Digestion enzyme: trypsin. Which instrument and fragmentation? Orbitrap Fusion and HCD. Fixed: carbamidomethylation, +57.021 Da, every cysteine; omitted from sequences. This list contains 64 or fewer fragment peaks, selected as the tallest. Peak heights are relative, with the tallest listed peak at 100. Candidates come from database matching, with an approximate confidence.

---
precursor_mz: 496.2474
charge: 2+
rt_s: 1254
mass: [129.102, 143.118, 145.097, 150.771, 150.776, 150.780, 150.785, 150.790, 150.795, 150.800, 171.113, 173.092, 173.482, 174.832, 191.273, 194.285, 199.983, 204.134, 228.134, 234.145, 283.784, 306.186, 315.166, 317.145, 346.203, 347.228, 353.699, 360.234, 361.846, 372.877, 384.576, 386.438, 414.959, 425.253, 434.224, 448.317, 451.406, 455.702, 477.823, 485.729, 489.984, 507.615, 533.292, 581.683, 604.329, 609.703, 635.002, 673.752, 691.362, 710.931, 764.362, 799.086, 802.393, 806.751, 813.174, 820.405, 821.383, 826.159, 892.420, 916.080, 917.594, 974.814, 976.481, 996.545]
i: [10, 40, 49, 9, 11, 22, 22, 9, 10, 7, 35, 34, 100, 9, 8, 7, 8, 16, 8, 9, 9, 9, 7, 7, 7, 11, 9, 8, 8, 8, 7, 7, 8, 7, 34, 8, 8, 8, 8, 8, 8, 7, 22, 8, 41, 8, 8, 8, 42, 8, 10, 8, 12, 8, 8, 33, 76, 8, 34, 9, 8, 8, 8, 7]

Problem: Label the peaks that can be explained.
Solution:
- y1-H2O, 129.10
- a2, 143.12
- b2, 171.11
- y2, 204.13
- b3, 228.13
- y3-H2O, 315.17
- y4, 434.22
- y5, 533.29
- y6, 604.33
- y7, 764.36
- y8, 821.38
- y9, 892.42

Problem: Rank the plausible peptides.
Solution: VAGCAVTEGK
P(correct): 99%
Other contenders: none

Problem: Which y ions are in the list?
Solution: y2, y4, y5, y6, y7, y8 and y9.